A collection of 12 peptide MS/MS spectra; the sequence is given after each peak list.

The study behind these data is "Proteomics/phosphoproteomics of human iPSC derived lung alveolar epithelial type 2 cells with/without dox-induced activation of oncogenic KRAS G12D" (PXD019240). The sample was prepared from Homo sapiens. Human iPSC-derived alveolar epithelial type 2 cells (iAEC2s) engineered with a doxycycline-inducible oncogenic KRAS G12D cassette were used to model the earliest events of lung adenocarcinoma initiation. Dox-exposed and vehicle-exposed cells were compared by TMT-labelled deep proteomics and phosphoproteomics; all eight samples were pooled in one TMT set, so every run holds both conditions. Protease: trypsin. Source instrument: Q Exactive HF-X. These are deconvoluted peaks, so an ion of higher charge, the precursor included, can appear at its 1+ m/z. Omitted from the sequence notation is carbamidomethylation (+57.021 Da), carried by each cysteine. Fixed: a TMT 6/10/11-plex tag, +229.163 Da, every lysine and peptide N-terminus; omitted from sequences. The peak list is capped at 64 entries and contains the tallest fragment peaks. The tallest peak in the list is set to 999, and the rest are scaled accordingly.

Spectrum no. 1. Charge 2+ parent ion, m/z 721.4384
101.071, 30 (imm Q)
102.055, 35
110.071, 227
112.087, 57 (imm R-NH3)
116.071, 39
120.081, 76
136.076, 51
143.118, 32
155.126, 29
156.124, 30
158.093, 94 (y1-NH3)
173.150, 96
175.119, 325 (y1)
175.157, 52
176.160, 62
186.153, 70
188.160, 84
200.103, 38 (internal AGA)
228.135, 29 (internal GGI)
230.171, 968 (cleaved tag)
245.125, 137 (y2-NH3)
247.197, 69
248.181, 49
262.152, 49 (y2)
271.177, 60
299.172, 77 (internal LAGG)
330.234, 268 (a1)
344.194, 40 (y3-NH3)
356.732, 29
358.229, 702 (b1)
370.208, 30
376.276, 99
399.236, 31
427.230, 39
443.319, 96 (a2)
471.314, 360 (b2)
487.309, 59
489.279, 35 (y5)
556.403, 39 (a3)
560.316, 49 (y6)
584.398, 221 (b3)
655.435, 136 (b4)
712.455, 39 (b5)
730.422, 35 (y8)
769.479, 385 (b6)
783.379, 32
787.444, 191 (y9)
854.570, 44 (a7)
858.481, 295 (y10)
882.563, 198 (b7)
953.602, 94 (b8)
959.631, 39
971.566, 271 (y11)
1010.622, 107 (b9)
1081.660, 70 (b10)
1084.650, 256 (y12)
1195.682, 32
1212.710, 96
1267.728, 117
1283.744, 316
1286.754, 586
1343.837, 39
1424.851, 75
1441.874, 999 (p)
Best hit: QLLAGGIAGAVSR, firm
Modified residues: only the fixed ones | Molecular formula: C60[13C]4H113N18[15N]O18 | Intensity explained: 72% | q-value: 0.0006 | Measured neutral mass: 1440.862 Da

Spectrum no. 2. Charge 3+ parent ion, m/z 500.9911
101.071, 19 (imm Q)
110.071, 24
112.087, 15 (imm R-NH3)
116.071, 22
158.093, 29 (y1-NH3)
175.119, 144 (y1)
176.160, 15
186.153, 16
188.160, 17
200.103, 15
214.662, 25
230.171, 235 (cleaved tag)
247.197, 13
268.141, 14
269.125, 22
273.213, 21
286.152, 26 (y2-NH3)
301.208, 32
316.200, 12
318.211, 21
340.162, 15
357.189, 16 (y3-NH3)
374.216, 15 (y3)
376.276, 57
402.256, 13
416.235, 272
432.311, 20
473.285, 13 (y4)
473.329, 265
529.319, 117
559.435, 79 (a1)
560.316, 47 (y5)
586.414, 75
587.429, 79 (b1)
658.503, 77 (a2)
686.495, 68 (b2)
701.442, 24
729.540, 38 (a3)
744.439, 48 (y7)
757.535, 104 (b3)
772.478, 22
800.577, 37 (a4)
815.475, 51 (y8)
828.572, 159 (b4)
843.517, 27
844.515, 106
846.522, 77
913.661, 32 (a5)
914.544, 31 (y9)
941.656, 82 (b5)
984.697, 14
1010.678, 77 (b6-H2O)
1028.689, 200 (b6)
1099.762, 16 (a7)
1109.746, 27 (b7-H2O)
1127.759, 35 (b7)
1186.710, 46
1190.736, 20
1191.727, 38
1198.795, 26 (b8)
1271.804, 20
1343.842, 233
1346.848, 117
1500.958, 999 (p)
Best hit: KVAAISVAQR, firm
Modified residues: only the fixed ones | Molecular formula: C61[13C]8H123N17[15N]2O17 | Intensity explained: 60% | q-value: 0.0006 | Measured neutral mass: 1499.951 Da

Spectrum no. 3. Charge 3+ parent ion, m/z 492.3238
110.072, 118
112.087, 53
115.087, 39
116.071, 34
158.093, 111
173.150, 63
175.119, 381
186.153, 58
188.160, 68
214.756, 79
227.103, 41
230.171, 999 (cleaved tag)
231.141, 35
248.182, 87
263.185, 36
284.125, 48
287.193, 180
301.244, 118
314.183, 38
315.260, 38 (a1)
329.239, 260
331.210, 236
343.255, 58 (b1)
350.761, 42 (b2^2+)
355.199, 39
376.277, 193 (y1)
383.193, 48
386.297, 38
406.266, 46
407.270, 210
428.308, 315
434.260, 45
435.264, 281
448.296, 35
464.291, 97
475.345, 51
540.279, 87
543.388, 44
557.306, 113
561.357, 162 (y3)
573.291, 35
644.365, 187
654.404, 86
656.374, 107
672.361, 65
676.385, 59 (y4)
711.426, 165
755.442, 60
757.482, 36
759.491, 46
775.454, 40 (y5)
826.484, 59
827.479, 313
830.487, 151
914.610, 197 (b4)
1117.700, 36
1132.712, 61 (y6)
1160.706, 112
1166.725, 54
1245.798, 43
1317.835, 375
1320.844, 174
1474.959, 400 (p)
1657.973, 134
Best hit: LKVDGQK, good
Modified residues: only the fixed ones | Molecular formula: C58[13C]12H122N13[15N]3O17 | Intensity explained: 28% | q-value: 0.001 | Measured neutral mass: 1473.950 Da

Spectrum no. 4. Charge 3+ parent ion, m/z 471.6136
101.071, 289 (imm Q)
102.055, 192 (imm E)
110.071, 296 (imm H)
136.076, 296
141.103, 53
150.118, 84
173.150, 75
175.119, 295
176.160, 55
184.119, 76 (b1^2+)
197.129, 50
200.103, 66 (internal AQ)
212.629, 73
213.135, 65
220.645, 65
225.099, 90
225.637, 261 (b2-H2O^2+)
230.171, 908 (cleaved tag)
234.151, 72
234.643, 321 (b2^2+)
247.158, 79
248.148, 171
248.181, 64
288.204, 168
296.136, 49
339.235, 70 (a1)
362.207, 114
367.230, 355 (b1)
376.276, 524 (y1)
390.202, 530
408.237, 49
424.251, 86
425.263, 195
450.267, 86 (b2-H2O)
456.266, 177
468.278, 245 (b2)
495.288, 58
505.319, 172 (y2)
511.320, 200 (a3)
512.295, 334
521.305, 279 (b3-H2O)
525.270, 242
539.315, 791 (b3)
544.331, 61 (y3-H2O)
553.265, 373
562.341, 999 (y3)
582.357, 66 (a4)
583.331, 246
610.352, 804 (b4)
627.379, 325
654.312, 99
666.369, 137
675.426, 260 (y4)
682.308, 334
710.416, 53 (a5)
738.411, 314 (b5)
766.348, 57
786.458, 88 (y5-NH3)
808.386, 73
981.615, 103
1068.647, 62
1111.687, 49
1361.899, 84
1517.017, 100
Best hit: HTAAQLGEK, firm
Modified residues: only the fixed ones | Molecular formula: C56[13C]8H107N15[15N]2O18 | Intensity explained: 58% | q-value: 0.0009 | Measured neutral mass: 1411.819 Da

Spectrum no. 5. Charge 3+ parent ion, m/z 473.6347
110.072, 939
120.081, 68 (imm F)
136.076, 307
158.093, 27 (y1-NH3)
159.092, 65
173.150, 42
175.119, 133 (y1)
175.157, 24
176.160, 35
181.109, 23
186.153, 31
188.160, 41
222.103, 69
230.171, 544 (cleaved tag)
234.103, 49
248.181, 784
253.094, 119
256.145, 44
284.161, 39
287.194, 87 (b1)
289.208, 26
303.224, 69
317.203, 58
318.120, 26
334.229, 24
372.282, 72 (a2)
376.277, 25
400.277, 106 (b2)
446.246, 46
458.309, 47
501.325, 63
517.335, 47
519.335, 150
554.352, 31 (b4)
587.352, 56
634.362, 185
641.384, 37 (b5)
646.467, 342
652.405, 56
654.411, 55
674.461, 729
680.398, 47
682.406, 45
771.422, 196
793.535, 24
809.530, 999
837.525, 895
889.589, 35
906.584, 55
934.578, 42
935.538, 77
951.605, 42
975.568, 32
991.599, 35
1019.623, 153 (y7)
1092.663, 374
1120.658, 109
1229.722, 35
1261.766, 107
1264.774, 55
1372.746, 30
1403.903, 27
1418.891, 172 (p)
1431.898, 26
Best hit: GIPGSVFKR, good
Modified residues: only the fixed ones | Molecular formula: C60[13C]8H113N15[15N]2O15 | Intensity explained: 15% | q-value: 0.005 | Measured neutral mass: 1417.882 Da

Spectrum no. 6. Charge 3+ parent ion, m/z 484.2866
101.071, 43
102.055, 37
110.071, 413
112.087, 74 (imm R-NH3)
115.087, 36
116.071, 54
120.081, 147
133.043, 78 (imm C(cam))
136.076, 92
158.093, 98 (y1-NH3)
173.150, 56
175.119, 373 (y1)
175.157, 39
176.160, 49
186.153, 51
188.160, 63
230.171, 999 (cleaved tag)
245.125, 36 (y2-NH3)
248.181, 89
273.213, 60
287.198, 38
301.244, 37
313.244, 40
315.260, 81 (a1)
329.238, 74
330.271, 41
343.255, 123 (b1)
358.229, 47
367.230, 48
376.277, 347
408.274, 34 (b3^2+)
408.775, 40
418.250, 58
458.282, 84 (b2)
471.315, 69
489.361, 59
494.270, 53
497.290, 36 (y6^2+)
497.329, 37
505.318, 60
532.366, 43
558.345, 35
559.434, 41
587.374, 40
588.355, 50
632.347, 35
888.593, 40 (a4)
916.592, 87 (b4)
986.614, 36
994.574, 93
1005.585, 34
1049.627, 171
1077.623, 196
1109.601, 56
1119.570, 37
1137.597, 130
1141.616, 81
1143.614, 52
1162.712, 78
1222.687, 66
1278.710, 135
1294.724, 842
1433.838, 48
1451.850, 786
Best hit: LDKTCISR, good
Modified residues: only the fixed ones | Molecular formula: C56[13C]8H113N15[15N]2O18S | Intensity explained: 29% | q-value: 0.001 | Measured neutral mass: 1449.838 Da

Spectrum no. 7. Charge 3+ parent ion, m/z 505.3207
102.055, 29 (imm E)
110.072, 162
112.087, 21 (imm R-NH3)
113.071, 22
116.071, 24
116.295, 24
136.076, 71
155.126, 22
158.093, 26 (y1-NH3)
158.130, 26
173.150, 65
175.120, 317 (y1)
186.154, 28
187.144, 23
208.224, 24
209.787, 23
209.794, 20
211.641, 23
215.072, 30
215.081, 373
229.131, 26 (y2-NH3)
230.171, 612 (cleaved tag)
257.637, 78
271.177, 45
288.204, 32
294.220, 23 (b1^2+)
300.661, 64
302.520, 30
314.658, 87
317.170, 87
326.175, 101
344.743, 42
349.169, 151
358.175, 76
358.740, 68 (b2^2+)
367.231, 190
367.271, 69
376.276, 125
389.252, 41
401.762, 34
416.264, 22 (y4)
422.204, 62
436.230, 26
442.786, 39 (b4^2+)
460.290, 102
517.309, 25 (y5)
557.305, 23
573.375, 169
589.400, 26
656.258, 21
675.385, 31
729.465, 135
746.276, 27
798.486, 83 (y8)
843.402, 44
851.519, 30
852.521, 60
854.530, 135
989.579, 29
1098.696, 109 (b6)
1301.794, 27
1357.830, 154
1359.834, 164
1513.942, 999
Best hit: KEPALTAVAR, good
Modified residues: only the fixed ones | Molecular formula: C62[13C]8H122N16[15N]2O18 | Intensity explained: 24% | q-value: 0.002 | Measured neutral mass: 1512.940 Da

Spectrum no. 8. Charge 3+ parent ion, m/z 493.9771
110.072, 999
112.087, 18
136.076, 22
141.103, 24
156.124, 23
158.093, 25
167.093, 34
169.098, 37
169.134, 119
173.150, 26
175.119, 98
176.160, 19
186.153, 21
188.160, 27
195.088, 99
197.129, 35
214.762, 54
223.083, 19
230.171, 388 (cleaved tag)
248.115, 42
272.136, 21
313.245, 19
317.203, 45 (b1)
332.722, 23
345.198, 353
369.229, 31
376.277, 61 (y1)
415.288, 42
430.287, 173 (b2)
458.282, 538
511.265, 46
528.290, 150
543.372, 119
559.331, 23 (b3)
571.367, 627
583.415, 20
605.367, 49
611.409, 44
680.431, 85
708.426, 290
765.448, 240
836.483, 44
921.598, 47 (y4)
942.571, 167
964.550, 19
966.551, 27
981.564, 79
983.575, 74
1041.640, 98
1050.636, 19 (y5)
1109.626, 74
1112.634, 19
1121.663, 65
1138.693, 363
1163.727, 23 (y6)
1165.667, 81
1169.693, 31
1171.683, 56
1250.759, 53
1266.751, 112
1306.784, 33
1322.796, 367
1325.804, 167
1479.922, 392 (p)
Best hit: SLEGMKK, good
Modified residues: only the fixed ones | Molecular formula: C57[13C]12H121N12[15N]3O17S | Intensity explained: 16% | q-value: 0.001 | Measured neutral mass: 1478.909 Da

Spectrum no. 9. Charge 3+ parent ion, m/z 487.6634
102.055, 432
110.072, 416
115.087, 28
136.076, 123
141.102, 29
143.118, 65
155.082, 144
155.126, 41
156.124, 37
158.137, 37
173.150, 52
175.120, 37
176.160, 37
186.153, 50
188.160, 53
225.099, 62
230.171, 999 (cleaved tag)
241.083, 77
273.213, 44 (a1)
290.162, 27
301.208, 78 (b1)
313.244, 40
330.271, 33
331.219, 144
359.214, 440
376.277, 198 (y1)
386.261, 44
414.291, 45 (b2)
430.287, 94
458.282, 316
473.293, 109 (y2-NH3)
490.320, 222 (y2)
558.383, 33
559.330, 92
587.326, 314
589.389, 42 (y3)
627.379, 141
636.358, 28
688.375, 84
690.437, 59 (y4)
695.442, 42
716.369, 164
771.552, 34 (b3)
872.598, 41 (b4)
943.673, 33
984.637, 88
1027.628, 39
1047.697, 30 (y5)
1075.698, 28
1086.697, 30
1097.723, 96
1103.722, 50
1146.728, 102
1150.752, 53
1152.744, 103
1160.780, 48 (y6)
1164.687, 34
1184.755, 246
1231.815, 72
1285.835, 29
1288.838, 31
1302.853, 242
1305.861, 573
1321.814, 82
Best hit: ALKTVNK, good
Modified residues: only the fixed ones | Molecular formula: C58[13C]12H124N13[15N]3O16 | Intensity explained: 26% | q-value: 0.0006 | Measured neutral mass: 1459.968 Da

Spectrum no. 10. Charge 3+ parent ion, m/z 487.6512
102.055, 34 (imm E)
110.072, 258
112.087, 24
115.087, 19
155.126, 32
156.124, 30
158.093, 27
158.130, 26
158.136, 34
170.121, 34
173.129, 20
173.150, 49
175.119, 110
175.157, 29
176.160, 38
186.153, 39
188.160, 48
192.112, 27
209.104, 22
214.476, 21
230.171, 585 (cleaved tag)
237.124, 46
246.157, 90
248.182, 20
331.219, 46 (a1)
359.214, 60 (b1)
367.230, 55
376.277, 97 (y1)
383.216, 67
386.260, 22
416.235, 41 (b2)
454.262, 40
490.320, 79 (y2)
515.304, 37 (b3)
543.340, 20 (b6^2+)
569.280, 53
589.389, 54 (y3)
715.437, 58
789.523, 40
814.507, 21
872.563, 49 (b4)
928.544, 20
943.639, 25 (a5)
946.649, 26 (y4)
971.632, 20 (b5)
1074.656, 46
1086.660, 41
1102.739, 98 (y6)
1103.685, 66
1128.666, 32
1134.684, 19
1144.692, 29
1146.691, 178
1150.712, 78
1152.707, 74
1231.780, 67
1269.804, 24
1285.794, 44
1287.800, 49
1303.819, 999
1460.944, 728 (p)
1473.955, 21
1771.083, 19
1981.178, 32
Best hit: EGVKVNK, good
Modified residues: only the fixed ones | Molecular formula: C57[13C]12H120N13[15N]3O17 | Intensity explained: 38% | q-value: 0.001 | Measured neutral mass: 1459.932 Da

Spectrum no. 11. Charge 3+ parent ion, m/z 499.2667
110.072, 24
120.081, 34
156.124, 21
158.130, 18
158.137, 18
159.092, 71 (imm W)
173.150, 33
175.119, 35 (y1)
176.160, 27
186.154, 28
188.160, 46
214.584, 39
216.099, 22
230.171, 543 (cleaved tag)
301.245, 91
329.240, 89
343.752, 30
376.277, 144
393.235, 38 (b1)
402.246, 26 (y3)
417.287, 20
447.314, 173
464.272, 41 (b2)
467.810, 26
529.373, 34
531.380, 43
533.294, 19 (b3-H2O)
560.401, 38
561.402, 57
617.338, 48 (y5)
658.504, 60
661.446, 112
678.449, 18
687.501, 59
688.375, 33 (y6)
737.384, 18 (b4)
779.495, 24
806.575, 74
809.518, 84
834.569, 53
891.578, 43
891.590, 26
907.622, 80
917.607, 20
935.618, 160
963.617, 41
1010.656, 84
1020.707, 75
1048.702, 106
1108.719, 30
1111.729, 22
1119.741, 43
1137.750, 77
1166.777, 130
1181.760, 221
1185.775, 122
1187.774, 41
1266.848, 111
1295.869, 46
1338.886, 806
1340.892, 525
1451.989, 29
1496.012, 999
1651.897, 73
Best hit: YASWAASQINR, good
Modified residues: only the fixed ones | Molecular formula: C64[13C]4H103N18[15N]O19 | Intensity explained: 14% | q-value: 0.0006 | Measured neutral mass: 1494.778 Da

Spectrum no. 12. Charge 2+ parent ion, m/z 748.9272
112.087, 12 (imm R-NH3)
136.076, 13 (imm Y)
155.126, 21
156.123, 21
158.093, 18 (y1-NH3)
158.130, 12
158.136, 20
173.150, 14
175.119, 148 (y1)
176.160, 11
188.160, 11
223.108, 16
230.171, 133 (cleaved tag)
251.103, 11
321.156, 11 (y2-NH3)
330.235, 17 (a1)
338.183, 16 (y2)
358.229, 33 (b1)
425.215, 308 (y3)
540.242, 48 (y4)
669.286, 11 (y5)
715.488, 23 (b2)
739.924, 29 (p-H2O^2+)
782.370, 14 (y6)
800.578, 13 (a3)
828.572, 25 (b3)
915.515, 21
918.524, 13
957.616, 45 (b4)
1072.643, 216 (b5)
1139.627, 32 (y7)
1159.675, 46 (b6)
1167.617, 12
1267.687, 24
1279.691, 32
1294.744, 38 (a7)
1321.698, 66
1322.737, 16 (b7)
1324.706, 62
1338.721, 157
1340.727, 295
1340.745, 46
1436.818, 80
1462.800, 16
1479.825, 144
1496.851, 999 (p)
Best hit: QKLEDSYR, firm
Modified residues: only the fixed ones | Molecular formula: C60[13C]8H111N15[15N]2O20 | Intensity explained: 67% | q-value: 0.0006 | Measured neutral mass: 1495.840 Da